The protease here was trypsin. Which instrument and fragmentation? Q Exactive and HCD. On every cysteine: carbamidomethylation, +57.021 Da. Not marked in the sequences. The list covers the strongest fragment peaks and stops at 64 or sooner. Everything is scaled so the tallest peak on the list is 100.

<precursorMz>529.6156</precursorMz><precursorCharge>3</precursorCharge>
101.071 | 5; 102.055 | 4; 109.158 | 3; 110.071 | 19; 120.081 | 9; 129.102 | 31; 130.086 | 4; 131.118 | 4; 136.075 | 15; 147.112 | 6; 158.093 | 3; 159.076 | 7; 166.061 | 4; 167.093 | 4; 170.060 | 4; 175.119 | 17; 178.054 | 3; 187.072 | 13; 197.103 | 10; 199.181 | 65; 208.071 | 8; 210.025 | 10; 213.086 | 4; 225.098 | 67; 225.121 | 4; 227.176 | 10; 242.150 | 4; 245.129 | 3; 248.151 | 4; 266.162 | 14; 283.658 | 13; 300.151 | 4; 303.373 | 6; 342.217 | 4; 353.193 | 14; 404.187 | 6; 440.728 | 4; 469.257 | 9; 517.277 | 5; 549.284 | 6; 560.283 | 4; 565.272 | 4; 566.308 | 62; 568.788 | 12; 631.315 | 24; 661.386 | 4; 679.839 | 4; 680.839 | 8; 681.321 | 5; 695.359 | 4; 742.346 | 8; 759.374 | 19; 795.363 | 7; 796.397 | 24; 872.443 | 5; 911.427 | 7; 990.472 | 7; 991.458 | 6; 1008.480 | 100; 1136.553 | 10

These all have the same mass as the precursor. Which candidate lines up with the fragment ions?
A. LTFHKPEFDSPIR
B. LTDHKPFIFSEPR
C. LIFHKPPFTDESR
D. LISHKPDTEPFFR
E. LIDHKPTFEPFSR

D; LISHKPDTEPFFR. Matched b and y ions stand at 1 for A, 1 for B, 3 for C, 11 for D and 3 for E.

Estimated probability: 0.99
Explained peaks:
* 1008.48 = y8
* 225.10 = int SH
* 199.18 = a2
* 566.31 = y4
* 796.40 = y6
* 110.07 = immonium H
* 175.12 = y1
* 266.16 = int HK
* 353.19 = int SHK
* 283.66 = y4 2+
* 568.79 = y9 2+
* 197.10 = int SH-CO
* 227.18 = b2
* 120.08 = immonium F
* 469.26 = y3
* 680.84 = y11 2+
* 911.43 = y7
* 990.47 = y8-H2O
* 549.28 = y4-NH3
* 991.46 = y8-NH3
* 560.28 = y9-NH3 2+
* 695.36 = y5
* 213.09 = int PD
* 102.06 = immonium E
* 158.09 = y1-NH3
* 245.13 = int PF
Likely interfering peptide: DALQNLNDR (2+, m/z 529.77): b2 187.07, y3 404.19, y4 517.28, y5 631.32, y6 759.37